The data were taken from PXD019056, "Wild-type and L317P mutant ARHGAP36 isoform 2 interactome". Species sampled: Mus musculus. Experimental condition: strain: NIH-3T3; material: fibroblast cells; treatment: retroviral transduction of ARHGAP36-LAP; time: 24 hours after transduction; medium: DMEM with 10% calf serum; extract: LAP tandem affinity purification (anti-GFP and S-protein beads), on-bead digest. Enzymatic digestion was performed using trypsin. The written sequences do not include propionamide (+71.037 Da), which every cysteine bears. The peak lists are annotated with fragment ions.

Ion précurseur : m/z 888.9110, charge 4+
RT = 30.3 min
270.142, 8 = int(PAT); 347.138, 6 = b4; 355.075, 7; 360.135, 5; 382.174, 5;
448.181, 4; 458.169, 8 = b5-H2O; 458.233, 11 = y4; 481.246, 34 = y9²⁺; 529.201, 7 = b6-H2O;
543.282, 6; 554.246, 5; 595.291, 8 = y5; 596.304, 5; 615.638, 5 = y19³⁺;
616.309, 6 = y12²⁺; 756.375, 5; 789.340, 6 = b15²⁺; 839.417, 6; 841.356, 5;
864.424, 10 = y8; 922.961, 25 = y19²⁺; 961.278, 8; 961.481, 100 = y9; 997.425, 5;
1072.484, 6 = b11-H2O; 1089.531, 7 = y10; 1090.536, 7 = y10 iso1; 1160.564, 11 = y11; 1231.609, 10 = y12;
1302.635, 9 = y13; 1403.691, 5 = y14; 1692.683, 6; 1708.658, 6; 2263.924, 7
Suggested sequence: GGMTEAAQTDKQCGQMPATATTAAAQPPTAHGPER [very likely]
Calculated mass: 3551.6191 Da
Bonds covered: 12 of 34
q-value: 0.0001
Species: Mus musculus
Order taken from the database: G1-T4, E5-Q15, P17-T21, P28-A30, G32-R35